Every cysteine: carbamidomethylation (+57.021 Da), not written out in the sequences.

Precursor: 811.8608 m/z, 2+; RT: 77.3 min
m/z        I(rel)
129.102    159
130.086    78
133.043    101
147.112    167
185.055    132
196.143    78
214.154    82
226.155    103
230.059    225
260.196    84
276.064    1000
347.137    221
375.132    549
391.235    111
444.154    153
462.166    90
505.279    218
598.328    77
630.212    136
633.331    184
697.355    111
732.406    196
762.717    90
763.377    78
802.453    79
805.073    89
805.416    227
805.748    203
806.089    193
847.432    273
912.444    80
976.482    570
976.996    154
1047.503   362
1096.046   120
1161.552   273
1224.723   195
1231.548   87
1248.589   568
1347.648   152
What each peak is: 147.11 is y1 +K | 260.20 is y2 +I | 391.24 is y3 +M | 505.28 is y4 +N | 633.33 is y5 +Q | 732.41 is y6 +V | 847.43 is y7 +D | 976.48 is y8 +E | 1047.50 is y9 +A | 1161.55 is y10 +N | 1248.59 is y11 +S | 1347.65 is y12 +V | 276.06 is b2 +CD | 375.13 is b3 +V | 462.17 is b4 +S | 129.10 is y1-H2O | 130.09 is y1-NH3 | 1231.55 is y11-NH3 | 444.15 is b4-H2O | 630.21 is b6-NH3 | 133.04 is a1 | 347.14 is a3
Interpretation: CDVSNAEDVQNMIK
P(correct): 99%
Could also be: nothing close
Calculated mass: 1621.7076 Da
Precursor mass error: -0.3 ppm
Share of listed intensity explained: 71%
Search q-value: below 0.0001
Protein: 3-oxoacyl-[acyl-carrier-protein] reductase (BATR1942_05750, A0ABN3Z7Z1)
Location: 61-74
Residues the ladder does not order: C1-D2

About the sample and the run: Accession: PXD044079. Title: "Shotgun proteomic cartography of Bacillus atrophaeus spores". Species sampled: Bacillus atrophaeus ATCC 9372. Sample conditions: strain: ATCC 9372; material: spores; extract: SDS-PAGE single band, trypsin digest. The enzyme used for digestion was trypsin. Spectrometer: Q Exactive HF.